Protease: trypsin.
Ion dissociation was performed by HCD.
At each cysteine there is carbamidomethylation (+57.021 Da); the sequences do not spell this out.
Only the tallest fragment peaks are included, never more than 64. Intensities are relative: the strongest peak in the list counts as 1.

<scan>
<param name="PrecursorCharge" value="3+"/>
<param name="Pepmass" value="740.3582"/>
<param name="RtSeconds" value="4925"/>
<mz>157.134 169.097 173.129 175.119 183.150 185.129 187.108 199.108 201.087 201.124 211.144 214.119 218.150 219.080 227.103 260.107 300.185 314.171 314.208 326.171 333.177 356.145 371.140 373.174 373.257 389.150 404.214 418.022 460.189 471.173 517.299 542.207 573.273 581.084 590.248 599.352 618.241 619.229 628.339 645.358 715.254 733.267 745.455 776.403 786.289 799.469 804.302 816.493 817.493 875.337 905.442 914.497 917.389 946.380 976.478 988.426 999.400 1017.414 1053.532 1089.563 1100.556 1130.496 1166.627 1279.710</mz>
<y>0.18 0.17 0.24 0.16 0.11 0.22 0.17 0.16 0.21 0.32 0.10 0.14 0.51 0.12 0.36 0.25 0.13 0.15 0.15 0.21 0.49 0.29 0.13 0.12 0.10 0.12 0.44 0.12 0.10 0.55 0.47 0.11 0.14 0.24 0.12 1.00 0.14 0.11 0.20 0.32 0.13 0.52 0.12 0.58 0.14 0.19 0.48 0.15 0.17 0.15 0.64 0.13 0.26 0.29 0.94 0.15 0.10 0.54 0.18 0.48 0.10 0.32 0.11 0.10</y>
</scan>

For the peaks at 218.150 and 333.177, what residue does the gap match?
Delta = 115.027; match: aspartate (D) (residue mass 115.027).

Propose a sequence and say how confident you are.
AAAPEEDFDAILAEMQLADAK
Estimated probability: 0.99

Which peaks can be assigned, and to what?
157.134  internal-AI-CO
169.097  internal-AP
185.129  internal-AI
199.108  internal-PE-CO
201.087  internal-AE
201.124  y2-NH3
214.119  b3
218.150  y2
227.103  internal-PE
260.107  internal-MQ
314.171  internal-LAE
333.177  y3
356.145  internal-PEE
371.140  internal-EMQ-H2O
389.150  internal-EMQ
404.214  y4
460.189  internal-AEMQ
471.173  internal-PEED
517.299  y5
618.241  internal-PEEDF
645.358  y6
733.267  internal-PEEDFD
776.403  y7
905.442  y8
946.380  b9
976.478  y9
999.400  b10-H2O
1017.414  b10
1089.563  y10
1130.496  b11

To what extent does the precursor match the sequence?
Error in ppm: +2.9 (calculated m/z 740.3561).

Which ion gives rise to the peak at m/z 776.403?
The peak at m/z 776.403 is the ion y7, which here means the last 7 residues (MQLADAK), charge 1+.

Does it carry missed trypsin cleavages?
None present.